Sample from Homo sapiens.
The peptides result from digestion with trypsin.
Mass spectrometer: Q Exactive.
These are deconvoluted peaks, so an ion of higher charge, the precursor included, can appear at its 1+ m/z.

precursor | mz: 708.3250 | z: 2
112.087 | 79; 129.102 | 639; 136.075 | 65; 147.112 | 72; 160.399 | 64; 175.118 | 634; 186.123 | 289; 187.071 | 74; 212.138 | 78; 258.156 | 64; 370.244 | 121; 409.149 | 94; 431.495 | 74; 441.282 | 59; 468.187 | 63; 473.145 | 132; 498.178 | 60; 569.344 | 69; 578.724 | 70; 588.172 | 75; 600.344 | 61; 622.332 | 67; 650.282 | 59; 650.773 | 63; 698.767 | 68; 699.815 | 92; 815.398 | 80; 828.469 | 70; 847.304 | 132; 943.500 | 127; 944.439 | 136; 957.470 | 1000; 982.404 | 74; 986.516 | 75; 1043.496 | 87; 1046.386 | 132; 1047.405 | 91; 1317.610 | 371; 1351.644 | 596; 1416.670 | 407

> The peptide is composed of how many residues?
The peptide is 11 residues long.

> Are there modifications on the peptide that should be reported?
Yes, the peptide is modified: trioxidation on C9 and oxidation on M10.

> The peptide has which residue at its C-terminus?
R (arginine).

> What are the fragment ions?
m/z 112.087: imm. R-NH3
m/z 175.118: y1
m/z 258.156: y2-CH4SO
m/z 370.244: b3
m/z 409.149: y3-CH4SO
m/z 441.282: b4
m/z 473.145: y3
m/z 569.344: b5
m/z 578.724: y9-H2O 2+
m/z 588.172: y4
m/z 699.815: precursor-NH3 2+
m/z 828.469: b7
m/z 847.304: y6
m/z 943.500: b8
m/z 982.404: y8-CH4SO
m/z 1046.386: y8

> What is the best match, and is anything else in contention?
KLQAQMKDC[Trioxidation]M[Oxidation]R (90%)